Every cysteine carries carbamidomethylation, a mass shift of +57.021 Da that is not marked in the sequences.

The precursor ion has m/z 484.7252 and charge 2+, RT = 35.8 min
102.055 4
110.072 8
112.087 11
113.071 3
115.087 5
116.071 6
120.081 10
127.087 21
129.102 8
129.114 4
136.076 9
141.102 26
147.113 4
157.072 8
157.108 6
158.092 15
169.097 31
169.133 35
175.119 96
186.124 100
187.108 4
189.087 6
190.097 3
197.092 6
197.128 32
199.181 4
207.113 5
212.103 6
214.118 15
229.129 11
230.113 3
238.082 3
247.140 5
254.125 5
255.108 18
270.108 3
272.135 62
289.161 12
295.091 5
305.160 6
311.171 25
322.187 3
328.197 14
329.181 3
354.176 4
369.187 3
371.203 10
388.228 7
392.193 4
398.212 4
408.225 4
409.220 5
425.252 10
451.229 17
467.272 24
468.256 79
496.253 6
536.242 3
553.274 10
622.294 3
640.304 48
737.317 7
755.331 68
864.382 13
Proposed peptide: NVDSGSSFR (high, 99%)
Chemical formula: C39H61N13O16 | Theoretical neutral mass: 967.4359 Da | Precursor mass error: -0.1 ppm | Cleavages seen: 7 of 8 | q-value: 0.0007 | Measured neutral mass: 967.436 Da | Residues the ladder does not order: N1-V2
Fragment ions:
102.055 4 unknown
110.072 8 unknown
112.087 11 R-17 immonium
113.071 3 unknown
115.087 5 unknown
116.071 6 unknown
120.081 10 F immonium
127.087 21 unknown
129.102 8 unknown
129.114 4 R immonium
136.076 9 unknown
141.102 26 unknown
147.113 4 unknown
157.072 8 unknown
157.108 6 y1-18
158.092 15 y1-17
169.097 31 unknown
169.133 35 unknown
175.119 96 y1
186.124 100 a2
187.108 4 unknown
189.087 6 unknown
190.097 3 unknown
197.092 6 b2-17
197.128 32 unknown
199.181 4 unknown
207.113 5 unknown
212.103 6 unknown
214.118 15 b2
229.129 11 unknown
230.113 3 unknown
238.082 3 unknown
247.140 5 unknown
254.125 5 unknown
255.108 18 unknown
270.108 3 unknown
272.135 62 unknown
289.161 12 unknown
295.091 5 unknown
305.160 6 y2-17
311.171 25 unknown
322.187 3 y2
328.197 14 unknown
329.181 3 unknown
354.176 4 unknown
369.187 3 unknown
371.203 10 unknown
388.228 7 unknown
392.193 4 y3-17
398.212 4 unknown
408.225 4 unknown
409.220 5 y3
425.252 10 unknown
451.229 17 unknown
467.272 24 unknown
468.256 79 unknown
496.253 6 y4
536.242 3 y5-17
553.274 10 y5
622.294 3 y6-18
640.304 48 y6
737.317 7 y7-18
755.331 68 y7
864.382 13 unknown

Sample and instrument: The analysed material came from Arabidopsis thaliana. Protease: trypsin. Note that the data were acquired on Q Exactive Plus with HCD fragmentation.